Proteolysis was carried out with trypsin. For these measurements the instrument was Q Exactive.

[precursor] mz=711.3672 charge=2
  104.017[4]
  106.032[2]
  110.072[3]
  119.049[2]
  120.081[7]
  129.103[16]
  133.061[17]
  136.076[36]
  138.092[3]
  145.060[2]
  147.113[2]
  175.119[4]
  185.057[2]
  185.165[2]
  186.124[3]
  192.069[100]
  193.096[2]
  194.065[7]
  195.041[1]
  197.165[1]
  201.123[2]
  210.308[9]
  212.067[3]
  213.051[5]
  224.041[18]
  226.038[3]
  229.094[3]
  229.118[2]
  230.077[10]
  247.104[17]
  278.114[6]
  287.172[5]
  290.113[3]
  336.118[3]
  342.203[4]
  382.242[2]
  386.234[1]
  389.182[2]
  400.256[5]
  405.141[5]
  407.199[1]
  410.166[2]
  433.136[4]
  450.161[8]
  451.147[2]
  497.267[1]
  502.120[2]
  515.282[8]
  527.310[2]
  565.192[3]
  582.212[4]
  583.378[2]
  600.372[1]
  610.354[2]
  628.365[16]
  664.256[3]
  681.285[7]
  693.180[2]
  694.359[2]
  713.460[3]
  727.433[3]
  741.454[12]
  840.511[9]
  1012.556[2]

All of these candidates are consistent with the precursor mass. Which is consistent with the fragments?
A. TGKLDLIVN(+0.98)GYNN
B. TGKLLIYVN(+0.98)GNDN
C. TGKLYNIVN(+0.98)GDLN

TGKLDLIVN(+0.98)GYNN, choice A.

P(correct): 90%
Interpreted peaks: 133.06 y1, 136.08 imm. Y, 229.09 y2-H2O, 230.08 y2-NH3, 247.10 y2, 287.17 b3, 336.12 int. N(+0.98)GY, 342.20 int. LDL, 382.24 b4-H2O, 400.26 b4, 410.17 y3, 450.16 y4-NH3, 497.27 b5-H2O, 515.28 b5, 565.19 y5-NH3, 582.21 y5, 600.37 a6, 610.35 b6-H2O, 628.37 b6, 664.26 y6-NH3, 681.29 y6, 713.46 a7, 741.45 b7, 840.51 b8, 1012.56 b10